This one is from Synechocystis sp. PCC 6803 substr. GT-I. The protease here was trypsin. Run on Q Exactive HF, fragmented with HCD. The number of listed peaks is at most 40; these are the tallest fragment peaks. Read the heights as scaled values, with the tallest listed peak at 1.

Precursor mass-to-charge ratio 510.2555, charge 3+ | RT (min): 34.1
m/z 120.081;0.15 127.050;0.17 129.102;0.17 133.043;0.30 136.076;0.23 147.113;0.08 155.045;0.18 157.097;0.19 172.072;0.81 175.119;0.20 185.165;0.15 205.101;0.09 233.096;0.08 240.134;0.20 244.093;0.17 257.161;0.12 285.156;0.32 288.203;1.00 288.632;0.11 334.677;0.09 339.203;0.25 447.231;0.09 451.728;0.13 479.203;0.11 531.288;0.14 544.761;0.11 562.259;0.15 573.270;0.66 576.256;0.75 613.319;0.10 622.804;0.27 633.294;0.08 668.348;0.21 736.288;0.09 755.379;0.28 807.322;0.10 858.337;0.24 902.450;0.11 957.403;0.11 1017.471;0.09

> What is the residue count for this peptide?
14 amino acid residues.

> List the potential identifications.
1) GNLVGADFSHQDLR 0.99

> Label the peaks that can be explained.
175.12 y1
288.20 y2
531.29 y4
668.35 y5
334.68 y5^2
755.38 y6
902.45 y7
451.73 y7^2
1017.47 y8
544.76 y9^2
573.27 y10^2
622.80 y11^2
172.07 b2
285.16 b3
155.05 b2-NH3
257.16 a3
129.10 int. VG-CO
157.10 int. VG
244.09 int. QD
120.08 imm F